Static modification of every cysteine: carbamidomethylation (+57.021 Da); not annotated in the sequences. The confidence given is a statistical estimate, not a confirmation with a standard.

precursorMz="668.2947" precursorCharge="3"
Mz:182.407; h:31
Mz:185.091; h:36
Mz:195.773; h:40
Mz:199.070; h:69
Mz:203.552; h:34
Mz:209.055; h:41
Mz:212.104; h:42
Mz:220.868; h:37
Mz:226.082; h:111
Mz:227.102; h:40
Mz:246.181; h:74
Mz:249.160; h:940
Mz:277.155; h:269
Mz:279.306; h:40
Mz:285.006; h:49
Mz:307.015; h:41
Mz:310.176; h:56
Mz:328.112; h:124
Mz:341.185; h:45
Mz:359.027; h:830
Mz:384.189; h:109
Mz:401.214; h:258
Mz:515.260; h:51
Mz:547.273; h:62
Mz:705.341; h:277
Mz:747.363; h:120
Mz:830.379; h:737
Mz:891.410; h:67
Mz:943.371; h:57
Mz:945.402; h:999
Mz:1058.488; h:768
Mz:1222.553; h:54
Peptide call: DDGLMDLAINDYDFNSGK [0.60]
Annotated peaks: 945.402 -> y8, 1058.488 -> b10, 830.379 -> y7

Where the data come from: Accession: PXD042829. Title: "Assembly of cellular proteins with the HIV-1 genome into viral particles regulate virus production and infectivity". organism=Homo sapiens. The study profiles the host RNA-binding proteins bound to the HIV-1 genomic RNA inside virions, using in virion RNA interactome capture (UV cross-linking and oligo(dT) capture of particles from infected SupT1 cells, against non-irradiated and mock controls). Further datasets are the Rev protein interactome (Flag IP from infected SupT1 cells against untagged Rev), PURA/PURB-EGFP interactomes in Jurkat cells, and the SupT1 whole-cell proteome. Enzyme: trypsin. The instrument used was Q Exactive. Fragment peaks have been charge-reduced to 1+ wherever their charge could be determined.